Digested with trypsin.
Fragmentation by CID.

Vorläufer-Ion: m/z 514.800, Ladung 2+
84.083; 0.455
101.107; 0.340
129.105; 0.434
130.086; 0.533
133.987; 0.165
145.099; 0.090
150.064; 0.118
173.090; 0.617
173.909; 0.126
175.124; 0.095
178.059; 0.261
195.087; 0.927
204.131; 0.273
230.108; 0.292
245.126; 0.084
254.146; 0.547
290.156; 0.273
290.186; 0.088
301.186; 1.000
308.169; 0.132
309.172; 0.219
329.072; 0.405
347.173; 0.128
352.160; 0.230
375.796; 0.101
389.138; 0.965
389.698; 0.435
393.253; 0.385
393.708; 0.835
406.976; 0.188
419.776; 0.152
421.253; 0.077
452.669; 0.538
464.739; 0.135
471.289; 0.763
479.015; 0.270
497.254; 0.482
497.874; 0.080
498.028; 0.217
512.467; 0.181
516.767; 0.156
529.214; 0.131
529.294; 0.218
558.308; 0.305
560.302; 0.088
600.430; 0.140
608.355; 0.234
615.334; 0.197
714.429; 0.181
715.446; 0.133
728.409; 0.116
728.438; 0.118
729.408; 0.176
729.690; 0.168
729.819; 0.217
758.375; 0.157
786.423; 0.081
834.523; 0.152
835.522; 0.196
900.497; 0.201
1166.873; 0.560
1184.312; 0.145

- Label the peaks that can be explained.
  204.131 is y2 +GK | 301.186 is y3 +P | 471.289 is y5 +GL | 608.355 is y6 +H | 834.523 is y8 +IL | 195.087 is b2 +GH | 308.169 is b3 +I | 421.253 is b4 +L | 558.308 is b5 +H | 615.334 is b6 +G | 728.409 is b7 +L | 130.086 is y1-17 | 290.156 is b3-18 | 101.107 is imm K

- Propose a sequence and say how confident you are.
  1) GHILHGLPGK: 99%